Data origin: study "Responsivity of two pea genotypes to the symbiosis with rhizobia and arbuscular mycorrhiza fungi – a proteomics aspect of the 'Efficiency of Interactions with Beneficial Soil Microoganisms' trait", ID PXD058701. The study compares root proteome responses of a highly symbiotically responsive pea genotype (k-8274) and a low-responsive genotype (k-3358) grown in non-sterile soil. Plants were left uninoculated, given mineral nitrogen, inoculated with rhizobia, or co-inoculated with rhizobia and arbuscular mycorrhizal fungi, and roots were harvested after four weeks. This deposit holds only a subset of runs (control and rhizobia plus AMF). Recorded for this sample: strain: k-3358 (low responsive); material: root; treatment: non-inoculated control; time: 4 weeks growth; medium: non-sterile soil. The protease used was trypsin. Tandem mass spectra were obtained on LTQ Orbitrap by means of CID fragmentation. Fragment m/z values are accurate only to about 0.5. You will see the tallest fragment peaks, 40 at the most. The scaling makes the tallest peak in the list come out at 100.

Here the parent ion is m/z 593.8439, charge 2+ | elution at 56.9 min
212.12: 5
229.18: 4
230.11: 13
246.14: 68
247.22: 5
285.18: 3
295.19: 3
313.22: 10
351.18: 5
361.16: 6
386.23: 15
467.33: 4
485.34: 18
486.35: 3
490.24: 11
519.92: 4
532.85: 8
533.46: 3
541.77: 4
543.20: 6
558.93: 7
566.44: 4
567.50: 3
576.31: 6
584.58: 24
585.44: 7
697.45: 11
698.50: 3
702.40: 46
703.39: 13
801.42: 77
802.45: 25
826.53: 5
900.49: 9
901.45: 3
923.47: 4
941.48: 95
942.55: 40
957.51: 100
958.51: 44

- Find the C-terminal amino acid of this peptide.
  Arginine [R].

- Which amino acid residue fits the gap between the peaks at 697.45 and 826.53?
  Difference 129.08, in line with glutamate (E) (residue mass 129.04).

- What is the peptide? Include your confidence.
  1) TKGVVVLEDAR: 99%

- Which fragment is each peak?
  246.14 = y2+ | 361.16 = y3+ | 490.24 = y4+ | 702.40 = y6+ | 801.42 = y7+ | 900.49 = y8+ | 957.51 = y9+ | 230.11 = b2+ | 386.23 = b4+ | 485.34 = b5+ | 697.45 = b7+ | 826.53 = b8+ | 941.48 = b9+ | 229.18 = y2-NH3+ | 212.12 = b2-H2O+ | 467.33 = b5-H2O+ | 566.44 = b6-H2O+ | 923.47 = b9-H2O+ | 486.35 = b5+ M+1 | 698.50 = b7+ M+1 | 703.39 = y6+ M+1 | 802.45 = y7+ M+1 | 901.45 = y8+ M+1 | 942.55 = b9+ M+1 | 958.51 = y9+ M+1